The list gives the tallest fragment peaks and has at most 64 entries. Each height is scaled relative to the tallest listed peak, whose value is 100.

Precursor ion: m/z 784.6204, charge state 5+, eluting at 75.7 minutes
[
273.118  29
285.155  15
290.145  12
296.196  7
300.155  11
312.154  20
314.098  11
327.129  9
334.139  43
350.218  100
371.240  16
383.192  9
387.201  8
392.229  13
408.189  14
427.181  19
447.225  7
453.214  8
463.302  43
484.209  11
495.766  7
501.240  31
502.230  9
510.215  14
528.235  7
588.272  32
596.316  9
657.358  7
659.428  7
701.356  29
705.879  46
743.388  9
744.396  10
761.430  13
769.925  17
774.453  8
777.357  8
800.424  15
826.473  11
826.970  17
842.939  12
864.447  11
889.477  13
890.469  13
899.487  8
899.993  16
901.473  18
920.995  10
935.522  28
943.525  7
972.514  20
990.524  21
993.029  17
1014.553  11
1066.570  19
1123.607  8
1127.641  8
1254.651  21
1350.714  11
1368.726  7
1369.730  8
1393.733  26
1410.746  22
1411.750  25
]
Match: none found

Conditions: Enzyme used for proteolysis: trypsin. Which fragmentation method? HCD.